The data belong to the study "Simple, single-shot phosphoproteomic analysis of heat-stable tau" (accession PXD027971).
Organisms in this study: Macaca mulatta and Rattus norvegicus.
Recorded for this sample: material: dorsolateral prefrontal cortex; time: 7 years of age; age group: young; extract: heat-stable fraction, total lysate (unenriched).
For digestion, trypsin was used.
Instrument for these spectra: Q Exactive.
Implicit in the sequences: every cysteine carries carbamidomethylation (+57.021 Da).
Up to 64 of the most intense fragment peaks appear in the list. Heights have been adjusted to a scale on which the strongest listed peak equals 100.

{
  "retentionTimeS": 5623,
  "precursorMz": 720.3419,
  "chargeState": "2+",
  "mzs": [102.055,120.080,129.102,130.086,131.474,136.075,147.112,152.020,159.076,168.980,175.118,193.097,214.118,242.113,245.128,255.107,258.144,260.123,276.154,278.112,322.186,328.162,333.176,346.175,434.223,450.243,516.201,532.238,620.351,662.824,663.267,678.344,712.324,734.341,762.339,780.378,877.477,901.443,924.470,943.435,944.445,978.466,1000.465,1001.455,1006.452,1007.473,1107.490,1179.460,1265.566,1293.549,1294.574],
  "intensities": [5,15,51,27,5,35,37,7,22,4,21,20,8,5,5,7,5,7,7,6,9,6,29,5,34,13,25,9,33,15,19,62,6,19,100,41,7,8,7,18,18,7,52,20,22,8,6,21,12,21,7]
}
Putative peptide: DREDFVPFTGEK (near certain)
PTMs: none
Molecular formula: C64H94N16O22
Theoretical neutral mass: 1438.6729 Da
Backbone bonds with an ion: 8 of 11
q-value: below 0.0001
Observed mass: 1438.669 Da
Order taken from the database: R2-D4, P7-F8
Fragment annotation:
y1: 147.112
y2: 276.154
y3: 333.176
y4: 434.223
y6: 678.344
y8: 924.470
y11++: 662.824
b4: 516.201
b5: 663.267
b6: 762.339
b8: 1006.452
b9: 1107.490
b11: 1293.549
y1-H2O: 129.102
y1-NH3: 130.086
y2-H2O: 258.144
b2-NH3: 255.107
a6: 734.341
a8: 978.466
a11: 1265.566
int. TG: 159.076
int. PF: 245.128
int. PFT-H2O: 328.162
int. PFT: 346.175
int. PFTGE: 532.238
imm(E): 102.055
imm(F): 120.080